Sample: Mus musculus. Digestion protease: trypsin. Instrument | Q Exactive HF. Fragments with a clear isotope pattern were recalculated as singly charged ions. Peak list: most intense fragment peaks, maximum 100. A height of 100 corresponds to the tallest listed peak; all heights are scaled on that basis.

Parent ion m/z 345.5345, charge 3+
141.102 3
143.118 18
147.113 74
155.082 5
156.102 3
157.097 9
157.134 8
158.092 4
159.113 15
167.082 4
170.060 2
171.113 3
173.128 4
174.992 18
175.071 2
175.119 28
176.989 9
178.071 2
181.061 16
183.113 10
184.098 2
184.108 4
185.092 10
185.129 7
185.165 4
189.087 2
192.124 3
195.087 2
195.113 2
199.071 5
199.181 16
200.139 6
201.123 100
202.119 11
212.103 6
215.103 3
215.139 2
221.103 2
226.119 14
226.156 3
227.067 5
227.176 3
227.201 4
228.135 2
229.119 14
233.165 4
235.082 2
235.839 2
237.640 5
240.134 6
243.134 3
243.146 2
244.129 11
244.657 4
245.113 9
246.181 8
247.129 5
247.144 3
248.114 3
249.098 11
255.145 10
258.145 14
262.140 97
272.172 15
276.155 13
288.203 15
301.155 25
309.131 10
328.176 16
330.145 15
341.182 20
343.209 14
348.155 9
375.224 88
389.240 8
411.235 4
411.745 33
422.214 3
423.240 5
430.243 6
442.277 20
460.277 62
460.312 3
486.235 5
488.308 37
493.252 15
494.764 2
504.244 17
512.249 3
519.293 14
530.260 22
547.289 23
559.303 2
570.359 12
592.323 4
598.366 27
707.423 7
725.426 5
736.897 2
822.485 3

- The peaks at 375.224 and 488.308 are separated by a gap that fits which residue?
  The residue mass of leucine or isoleucine (L/I) is 113.084, which matches the gap of 113.084.

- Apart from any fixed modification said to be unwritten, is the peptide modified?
  No reportable modification.

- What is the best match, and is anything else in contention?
  1. AKPSYLIDK, probability 0.99

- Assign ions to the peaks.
  147.113 y1
262.140 y2
375.224 y3
488.308 y4
244.657 y4++
200.139 b2
547.289 b5
244.129 y2-H2O
245.113 y2-NH3
183.113 b2-NH3
530.260 b5-NH3
519.293 a5
330.145 PSY-H2O internal
348.155 PSY internal

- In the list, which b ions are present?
  b2 and b5.

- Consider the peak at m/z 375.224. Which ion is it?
  m/z 375.224 corresponds to y3, i.e. the last 3 residues (IDK), charge 1+.

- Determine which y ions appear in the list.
  y1, y2, y3 and y4.

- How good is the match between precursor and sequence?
  By calculation the m/z is 345.5342, which means an error of +0.8 ppm.